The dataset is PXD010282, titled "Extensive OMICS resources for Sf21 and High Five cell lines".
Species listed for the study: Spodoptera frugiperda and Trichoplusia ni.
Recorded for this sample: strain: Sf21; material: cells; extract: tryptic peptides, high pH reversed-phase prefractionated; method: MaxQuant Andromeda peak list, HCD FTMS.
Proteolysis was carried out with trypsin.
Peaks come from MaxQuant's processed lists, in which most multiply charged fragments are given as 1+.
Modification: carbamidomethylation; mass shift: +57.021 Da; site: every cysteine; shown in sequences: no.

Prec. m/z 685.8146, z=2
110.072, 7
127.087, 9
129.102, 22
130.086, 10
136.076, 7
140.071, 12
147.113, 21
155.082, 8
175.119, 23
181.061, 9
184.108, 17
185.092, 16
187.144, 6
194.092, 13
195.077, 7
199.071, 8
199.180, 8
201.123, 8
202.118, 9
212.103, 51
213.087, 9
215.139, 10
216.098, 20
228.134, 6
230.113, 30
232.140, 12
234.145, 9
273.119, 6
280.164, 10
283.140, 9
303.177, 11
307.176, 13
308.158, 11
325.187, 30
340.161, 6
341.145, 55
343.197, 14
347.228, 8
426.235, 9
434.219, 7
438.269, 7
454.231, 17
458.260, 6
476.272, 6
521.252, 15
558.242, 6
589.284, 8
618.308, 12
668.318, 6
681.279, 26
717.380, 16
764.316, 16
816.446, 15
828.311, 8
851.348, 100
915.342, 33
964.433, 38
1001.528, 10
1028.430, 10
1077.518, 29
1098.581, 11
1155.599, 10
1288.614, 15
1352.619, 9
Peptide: QTLISM[+15.9949]CSMAGR - confident
Mods: oxidation on M6
Elemental formula: C53H95N17O19S3
Monoisotopic mass: 1369.6152 Da
Precursor mass error: -0.4 ppm
Share of listed intensity explained: 54%
Bond coverage: 10 of 11
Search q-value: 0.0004
Assigned peaks:
175.119 y1
202.118 a2
212.103 b2-H2O
213.087 b2-NH3
230.113 b2
232.140 y2
303.177 y3
325.187 b3-H2O
341.145 y6²⁺
343.197 b3
434.219 y4
438.269 b4-H2O
521.252 y5
681.279 y6
764.316 y7-CH4SO
828.311 y7
851.348 y8-CH4SO
915.342 y8
964.433 y9-CH4SO
1028.430 y9
1077.518 y10-CH4SO